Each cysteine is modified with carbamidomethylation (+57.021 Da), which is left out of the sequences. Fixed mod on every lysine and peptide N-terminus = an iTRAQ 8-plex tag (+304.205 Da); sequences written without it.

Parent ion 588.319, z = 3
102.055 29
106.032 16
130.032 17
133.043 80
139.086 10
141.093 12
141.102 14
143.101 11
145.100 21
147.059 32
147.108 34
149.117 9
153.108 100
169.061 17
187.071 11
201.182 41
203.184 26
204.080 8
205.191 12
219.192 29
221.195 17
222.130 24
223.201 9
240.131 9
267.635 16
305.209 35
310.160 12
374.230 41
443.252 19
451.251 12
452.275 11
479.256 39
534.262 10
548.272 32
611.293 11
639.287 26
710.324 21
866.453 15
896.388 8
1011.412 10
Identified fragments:
- E immonium, 102.055
- b5, 866.453
- b1, 452.275
Proposed sequence: FIDGEM(ox)IEGK [60%]
Measured neutral mass: 1761.935 Da

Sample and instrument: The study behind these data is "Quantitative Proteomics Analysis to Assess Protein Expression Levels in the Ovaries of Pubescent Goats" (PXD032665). The biological source of the sample is Capra hircus. Sample conditions: strain: Anhui white goat; material: ovary; itraq mix: prepubertal and pubertal ovaries. Proteolysis: trypsin. Analysis was carried out on Q Exactive HF.